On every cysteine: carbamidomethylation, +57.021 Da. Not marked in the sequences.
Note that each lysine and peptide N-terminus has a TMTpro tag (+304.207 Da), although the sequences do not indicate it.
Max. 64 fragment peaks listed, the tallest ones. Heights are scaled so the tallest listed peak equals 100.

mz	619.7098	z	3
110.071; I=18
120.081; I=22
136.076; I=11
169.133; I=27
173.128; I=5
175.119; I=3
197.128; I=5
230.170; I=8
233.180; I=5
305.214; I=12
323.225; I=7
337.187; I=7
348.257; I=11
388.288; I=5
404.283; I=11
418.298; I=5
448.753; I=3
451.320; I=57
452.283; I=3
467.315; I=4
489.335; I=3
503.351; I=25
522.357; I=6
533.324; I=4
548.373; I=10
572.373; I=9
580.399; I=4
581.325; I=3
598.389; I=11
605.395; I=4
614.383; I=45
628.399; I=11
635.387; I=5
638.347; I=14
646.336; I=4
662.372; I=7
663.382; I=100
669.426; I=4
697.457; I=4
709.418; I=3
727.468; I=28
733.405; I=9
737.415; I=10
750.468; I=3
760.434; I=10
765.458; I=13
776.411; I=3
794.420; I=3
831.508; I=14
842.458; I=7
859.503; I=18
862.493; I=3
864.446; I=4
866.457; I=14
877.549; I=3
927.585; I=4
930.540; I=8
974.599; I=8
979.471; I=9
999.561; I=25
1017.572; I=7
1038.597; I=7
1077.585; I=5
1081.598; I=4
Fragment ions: {"451.320": "y1", "614.383": "y2", "727.468": "y3", "927.585": "y5", "404.283": "b1", "503.351": "b2", "663.382": "b3", "760.434": "b4", "859.503": "b5", "930.540": "b6", "1017.572": "b7", "999.561": "b7-H2O", "635.387": "a3", "831.508": "a5", "169.133": "int. PV-CO", "197.128": "int. PV", "136.076": "immonium Y", "305.214": "tag ion"}
Hits:
  VVCPVASILYK | high, 99%
Modified residues: only the fixed ones; Matched intensity: 57%; Bond coverage: 10 of 10; Neutral mass: 1856.108 Da

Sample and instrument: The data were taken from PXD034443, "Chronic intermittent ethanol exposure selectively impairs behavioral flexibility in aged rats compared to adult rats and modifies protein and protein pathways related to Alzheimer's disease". The sample was sourced from Rattus norvegicus. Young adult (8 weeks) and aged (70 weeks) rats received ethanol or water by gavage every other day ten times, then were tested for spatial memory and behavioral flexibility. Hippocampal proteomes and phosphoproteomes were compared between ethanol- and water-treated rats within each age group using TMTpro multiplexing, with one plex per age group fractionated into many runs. Experimental condition: material: hippocampus; time: aged (70 weeks old at start); tmt mix: ethanol gavage and water gavage rats; fraction: 22. Enzyme used for proteolysis: trypsin. Acquisition was done on Q Exactive HF.